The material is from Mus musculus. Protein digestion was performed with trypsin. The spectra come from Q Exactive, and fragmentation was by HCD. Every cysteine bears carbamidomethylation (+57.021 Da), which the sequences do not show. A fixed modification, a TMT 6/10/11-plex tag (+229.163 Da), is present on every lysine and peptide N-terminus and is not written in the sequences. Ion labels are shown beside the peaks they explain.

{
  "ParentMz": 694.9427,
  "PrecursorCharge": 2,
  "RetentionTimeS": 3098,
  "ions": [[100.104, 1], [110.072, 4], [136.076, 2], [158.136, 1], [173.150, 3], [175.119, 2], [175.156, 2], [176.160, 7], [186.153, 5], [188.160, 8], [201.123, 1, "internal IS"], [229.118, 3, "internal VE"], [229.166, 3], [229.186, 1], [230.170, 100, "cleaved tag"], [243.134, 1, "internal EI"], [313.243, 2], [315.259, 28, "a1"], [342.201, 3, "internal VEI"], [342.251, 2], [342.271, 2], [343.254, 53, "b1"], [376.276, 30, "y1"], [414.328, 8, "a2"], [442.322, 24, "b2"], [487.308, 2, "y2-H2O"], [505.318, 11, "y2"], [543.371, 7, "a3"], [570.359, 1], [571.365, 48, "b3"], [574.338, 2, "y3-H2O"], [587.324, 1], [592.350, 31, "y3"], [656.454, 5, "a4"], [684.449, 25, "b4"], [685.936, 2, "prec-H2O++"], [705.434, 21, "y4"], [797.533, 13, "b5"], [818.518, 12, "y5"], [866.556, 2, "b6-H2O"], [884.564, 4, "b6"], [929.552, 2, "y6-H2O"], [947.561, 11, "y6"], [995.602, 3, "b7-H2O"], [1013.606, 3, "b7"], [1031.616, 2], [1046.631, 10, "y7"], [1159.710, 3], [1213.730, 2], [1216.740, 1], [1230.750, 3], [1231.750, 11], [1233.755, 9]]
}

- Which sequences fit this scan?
  LVEIISEK
P(correct): 90%
Other candidates: LVELISEK (confidence 5%)
These differ only by I and L, which have the same mass.